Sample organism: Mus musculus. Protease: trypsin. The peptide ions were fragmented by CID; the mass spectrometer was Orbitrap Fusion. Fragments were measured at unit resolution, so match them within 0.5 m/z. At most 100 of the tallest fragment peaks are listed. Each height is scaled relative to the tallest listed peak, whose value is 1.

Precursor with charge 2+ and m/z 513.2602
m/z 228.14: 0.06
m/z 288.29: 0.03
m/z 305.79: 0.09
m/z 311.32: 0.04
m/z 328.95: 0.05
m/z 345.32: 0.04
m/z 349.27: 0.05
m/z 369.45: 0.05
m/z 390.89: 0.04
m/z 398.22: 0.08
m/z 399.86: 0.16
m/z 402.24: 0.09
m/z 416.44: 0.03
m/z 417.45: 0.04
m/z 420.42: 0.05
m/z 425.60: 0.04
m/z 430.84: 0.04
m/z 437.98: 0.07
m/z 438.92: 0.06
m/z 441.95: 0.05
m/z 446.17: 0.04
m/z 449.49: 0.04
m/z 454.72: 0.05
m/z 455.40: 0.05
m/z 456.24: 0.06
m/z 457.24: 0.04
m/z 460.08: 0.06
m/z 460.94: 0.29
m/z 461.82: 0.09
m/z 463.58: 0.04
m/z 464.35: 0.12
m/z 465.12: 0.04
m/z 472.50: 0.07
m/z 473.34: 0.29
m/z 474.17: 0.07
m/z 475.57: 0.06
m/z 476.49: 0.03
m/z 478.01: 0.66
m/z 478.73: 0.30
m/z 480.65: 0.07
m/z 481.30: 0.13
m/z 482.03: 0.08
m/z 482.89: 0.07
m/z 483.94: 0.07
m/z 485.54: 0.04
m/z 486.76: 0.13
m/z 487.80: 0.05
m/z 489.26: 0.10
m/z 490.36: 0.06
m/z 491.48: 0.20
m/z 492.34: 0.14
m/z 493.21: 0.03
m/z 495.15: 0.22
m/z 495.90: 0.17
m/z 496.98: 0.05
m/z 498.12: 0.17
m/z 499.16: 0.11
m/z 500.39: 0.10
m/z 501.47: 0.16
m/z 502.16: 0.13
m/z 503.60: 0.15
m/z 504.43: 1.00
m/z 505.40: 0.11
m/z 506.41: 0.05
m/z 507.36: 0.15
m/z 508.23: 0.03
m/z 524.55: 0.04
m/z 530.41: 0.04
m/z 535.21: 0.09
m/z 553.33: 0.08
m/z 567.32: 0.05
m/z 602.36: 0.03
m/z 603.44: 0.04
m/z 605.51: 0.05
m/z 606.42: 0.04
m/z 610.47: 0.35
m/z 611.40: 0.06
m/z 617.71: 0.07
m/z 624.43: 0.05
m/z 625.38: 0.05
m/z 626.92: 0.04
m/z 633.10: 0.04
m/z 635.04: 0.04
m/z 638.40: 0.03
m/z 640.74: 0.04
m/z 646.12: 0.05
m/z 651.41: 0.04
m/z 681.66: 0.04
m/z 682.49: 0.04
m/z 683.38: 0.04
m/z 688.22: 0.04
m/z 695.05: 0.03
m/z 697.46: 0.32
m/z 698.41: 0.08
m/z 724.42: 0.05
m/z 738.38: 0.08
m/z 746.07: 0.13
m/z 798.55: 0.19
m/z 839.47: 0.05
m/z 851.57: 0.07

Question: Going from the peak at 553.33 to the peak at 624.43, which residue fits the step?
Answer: Between the peaks lies a gap of 71.10, matching alanine (A), for which the residue mass is 71.04.

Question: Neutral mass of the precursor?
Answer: 1024.506 Da, from (m/z − 1.00728) × 2.

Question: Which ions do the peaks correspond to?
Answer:
ion	m/z
y(5)	553.33
y(6)	624.43
y(8)	798.55
y(8)(2+)	399.86
b(2)	228.14
b(4)	402.24
b(5)	473.34
b(7)	697.46
b(9)	851.57
b(5)-18	455.40
p-18(2+)	504.43
b(5) M+1	474.17
b(7) M+1	698.41

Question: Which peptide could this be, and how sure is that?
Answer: NLSSASHGPR (90%)

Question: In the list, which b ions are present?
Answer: b2, b4, b5, b7 and b9.

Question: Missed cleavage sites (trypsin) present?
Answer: Count: 0.

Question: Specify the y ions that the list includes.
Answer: y5, y6 and y8.